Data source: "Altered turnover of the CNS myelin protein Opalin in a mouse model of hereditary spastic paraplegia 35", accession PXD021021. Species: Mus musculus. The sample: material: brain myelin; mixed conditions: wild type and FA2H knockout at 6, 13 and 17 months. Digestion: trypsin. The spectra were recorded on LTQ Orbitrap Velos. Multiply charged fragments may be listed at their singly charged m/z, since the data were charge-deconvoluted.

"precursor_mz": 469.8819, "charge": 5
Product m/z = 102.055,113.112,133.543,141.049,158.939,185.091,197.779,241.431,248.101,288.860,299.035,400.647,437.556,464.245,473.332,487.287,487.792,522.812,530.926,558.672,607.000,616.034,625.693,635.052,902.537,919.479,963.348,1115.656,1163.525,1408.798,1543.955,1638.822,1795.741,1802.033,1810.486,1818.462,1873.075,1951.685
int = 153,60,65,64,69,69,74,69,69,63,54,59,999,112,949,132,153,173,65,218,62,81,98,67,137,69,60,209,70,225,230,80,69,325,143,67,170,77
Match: (+229.16)-EADK(+229.16)AAAAK(+229.16)EEAPK(+229.16)
Conf.: almost certain, 99%
Modified residues: a TMT 6/10/11-plex tag on the N-terminus, a TMT 6/10/11-plex tag on K4, a TMT 6/10/11-plex tag on K9 and a TMT 6/10/11-plex tag on K14; Formula: C92[13C]16H181N21[15N]4O31; Error: -1.8 ppm; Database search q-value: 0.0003; From protein: Brain acid soluble protein 1 (Basp1, Q91XV3); Location: 73-86; Species: Mus musculus; Precursor neutral mass: 2344.373 Da; Residues the ladder does not order: E1-K4, A8-K9, P13-K14
Assignments: {"y2": 473.332, "b4": 902.537, "b5^2": 487.287, "b6^2": 522.812, "b7": 1115.656, "b9": 1543.955, "b11": 1802.033, "b12": 1873.075, "immonium E": 102.055, "b5^2+i": 487.792}